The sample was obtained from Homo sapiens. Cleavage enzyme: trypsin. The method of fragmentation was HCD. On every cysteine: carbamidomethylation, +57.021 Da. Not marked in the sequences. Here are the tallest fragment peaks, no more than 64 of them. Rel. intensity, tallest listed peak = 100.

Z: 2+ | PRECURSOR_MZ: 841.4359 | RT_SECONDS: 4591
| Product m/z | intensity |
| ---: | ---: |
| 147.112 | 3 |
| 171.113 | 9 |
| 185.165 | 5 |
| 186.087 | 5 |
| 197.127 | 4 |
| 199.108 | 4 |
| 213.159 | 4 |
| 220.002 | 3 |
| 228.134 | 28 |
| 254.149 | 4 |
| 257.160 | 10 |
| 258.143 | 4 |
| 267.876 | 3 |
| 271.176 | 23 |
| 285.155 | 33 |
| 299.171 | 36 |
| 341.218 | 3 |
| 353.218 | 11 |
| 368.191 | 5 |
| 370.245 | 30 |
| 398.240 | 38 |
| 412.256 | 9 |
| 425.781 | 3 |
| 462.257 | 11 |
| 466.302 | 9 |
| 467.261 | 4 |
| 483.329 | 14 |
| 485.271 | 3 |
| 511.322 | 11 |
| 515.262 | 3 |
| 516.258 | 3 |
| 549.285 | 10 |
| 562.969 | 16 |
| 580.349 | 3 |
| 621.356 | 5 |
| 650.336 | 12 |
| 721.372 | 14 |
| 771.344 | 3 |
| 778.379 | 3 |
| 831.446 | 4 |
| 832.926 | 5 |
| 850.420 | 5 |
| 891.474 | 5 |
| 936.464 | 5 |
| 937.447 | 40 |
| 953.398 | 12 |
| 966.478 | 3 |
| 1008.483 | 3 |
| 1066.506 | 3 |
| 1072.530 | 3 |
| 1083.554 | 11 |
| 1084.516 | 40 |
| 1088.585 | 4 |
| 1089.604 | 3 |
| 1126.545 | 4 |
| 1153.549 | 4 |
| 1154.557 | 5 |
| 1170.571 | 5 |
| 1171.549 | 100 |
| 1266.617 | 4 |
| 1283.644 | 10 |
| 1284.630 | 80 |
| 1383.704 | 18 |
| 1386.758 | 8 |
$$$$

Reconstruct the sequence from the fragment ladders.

The neutral mass is 1680.857 Da for the 2+ precursor at m/z 841.4359.

The y ions, taken from the C-terminus, build up from water plus a proton (19.018):
y1 147.112: +128.094 = K
y? 462.257: +315.145 = an unread stretch
y? 549.285: +87.028 = S
y? 650.336: +101.051 = T
y? 721.372: +71.036 = A
y? 850.420: +129.048 = E
y? 937.447: +87.027 = S
y? 1084.516: +147.069 = F
y? 1171.549: +87.033 = S
y? 1284.630: +113.081 = L/I
y? 1383.704: +99.074 = V
Step from the final y ion to the whole peptide (MH+): 298.16 = an unread stretch

b ladder, starting at 1.007 for a proton, read from the N-terminus:
b2 171.113: +170.106 = perhaps A + V, or G + L/I (order unknown)
b3 228.134: +57.021 = G
b4 299.171: +71.037 = A
b5 398.240: +99.069 = V
b6 511.322: +113.082 = L/I

Together the steps give {170.106}GAVLSFSEATS{315.145}K, with each open stretch written as its mass. Leu and Ile weigh the same, so both are written L.

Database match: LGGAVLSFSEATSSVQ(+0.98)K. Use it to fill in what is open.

- LG: calculated 170.106, observed 170.106
- SVQ(+0.98): calculated 315.143, observed 315.145
Calculated mass 1680.857 Da; observed 1680.857 Da.

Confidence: firm, 99%
What each peak is: 147.11 [y(1)] | 462.26 [y(4)] | 549.29 [y(5)] | 650.34 [y(6)] | 721.37 [y(7)] | 850.42 [y(8)] | 937.45 [y(9)] | 1084.52 [y(10)] | 1171.55 [y(11)] | 1284.63 [y(12)] | 1383.70 [y(13)] | 171.11 [b(2)] | 228.13 [b(3)] | 299.17 [b(4)] | 398.24 [b(5)] | 511.32 [b(6)] | 258.14 [y(2)-H2O] | 1066.51 [y(10)-H2O] | 1266.62 [y(12)-H2O] | 580.35 [b(7)-H2O] | 271.18 [a(4)] | 370.25 [a(5)] | 483.33 [a(6)] | 832.93 [prec-NH3^2] | 185.17 [internal VL-CO] | 186.09 [internal GGA] | 213.16 [internal VL] | 285.16 [internal GGAV] | 341.22 [internal GAVL]